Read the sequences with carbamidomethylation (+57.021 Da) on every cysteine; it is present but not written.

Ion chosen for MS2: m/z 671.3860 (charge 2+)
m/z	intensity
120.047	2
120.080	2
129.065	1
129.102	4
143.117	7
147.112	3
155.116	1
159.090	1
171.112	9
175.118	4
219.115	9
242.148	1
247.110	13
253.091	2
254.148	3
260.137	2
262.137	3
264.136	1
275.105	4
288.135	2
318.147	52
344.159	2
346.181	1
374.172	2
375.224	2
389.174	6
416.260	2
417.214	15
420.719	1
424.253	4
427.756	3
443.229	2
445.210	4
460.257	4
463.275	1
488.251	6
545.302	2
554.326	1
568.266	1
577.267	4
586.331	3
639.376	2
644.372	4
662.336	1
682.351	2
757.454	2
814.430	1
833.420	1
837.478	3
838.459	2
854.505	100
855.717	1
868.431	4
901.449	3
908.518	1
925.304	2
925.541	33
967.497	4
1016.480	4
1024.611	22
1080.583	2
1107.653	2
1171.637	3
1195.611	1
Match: AVM(+15.99)VAPIVELQR
Estimated probability: 90%
Not ruled out: none found
Elemental formula: C59H104N16O17S
Calculated monoisotopic mass: 1340.7486 Da
Precursor mass error: +6.6 ppm
Explained intensity: 79%
Bonds covered: 9 of 11
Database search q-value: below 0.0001
Taxon: Caenorhabditis elegans
Residues whose order the peaks leave open: A1-V2, L10-Q11
Identified fragments:
175.118 y1
416.260 y3
545.302 y4
644.372 y5
757.454 y6
854.505 y7
427.756 y7²⁺
925.541 y8
463.275 y8²⁺
1024.611 y9
1171.637 y10
586.331 y10²⁺
171.112 b2
318.147 b3
417.214 b4
488.251 b5
837.478 y7-NH3
908.518 y8-NH3
1107.653 y10-CH4SO
554.326 y10-CH4SO²⁺
254.148 b3-CH4SO
424.253 b5-CH4SO
143.117 a2
460.257 a5
639.376 precursor-CH4SO²⁺
219.115 int. VM(+15.99)-CO
242.148 int. LQ
247.110 int. VM(+15.99)

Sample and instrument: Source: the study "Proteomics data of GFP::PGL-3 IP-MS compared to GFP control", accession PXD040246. Source organism: Caenorhabditis elegans. Protease for the digest: trypsin. Peptides were fragmented with HCD and the spectra were recorded on Orbitrap Exploris 480.